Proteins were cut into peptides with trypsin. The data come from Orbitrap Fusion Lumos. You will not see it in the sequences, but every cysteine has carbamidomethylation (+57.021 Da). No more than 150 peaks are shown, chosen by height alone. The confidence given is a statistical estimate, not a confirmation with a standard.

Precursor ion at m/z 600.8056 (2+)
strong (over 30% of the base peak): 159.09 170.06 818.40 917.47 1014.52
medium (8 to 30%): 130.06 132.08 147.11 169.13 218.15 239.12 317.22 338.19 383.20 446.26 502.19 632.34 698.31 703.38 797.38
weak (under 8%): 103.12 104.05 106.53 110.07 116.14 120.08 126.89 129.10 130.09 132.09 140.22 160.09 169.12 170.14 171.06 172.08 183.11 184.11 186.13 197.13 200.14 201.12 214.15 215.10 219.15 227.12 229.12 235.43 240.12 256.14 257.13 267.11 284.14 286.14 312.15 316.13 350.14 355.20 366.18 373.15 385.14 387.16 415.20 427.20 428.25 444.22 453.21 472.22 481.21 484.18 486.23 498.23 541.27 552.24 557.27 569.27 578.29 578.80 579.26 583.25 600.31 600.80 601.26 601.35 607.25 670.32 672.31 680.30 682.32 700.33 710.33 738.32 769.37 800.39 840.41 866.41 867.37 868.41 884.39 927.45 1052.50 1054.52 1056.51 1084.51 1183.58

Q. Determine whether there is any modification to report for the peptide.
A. Modifications to report: none.

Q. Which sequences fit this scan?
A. WPVDAWEVAK (prob. 99%)

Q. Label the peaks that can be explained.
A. 129.10 y1-H2O, 130.09 y1-NH3, 147.11 y1, 159.09 immonium W, 160.09 immonium W isotope, 169.13 internal PV-CO, 170.14 internal PV-CO isotope, 197.13 internal PV, 200.14 y2-H2O, 201.12 y2-NH3, 215.10 internal VD, 218.15 y2, 219.15 y2 isotope, 229.12 internal EV, 256.14 a2, 284.14 b2, 286.14 internal VDA, 312.15 internal PVD, 316.13 internal WE, 317.22 y3, 373.15 internal DAW, 387.16 internal AWE, 415.20 internal WEV, 428.25 y4-H2O, 446.26 y4, 472.22 internal VDAW, 486.23 internal AWEV, 498.23 b4, 502.19 internal DAWE, 541.27 a5, 569.27 b5, 600.80 p^2, 632.34 y5, 698.31 internal PVDAWE, 703.38 y6, 800.39 y7-H2O, 818.40 y7, 884.39 b7, 917.47 y8, 1014.52 y9